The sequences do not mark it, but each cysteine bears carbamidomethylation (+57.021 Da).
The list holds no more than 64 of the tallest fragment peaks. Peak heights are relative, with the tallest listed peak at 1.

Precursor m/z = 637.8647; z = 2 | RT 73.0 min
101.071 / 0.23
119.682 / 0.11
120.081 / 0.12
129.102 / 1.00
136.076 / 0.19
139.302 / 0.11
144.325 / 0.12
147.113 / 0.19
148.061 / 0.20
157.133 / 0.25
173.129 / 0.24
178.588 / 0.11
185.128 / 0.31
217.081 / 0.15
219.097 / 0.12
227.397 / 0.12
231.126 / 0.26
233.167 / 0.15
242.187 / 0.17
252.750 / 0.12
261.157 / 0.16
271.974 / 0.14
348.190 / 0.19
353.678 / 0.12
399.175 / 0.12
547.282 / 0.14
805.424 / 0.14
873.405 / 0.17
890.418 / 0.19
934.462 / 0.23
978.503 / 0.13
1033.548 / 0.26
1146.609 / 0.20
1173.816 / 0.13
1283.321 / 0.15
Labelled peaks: 129.102 = y1-H2O, 1033.548 = y9, 934.462 = y8, 1146.609 = y10, 147.113 = y1, 242.187 = b2, 805.424 = y7
Possible peptides: {"KLVETSEEVLK": 0.99}
PTMs: none | Molecular formula: C56H99N13O20 | Precursor error: +1.5 ppm | Share of listed intensity explained: 33% | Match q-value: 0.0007 | Taxon: Physcomitrium patens | Stretches of unproven order: T5-L10

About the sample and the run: The sample derives from Physcomitrium patens. Sample details: material: protonema; treatment: high light; time: 1 h; mixed genotypes: wild type background (plastid roGFP2 sensor line) and gr1 knockout. Proteins were proteolysed with trypsin. Which instrument and fragmentation? Q Exactive and HCD.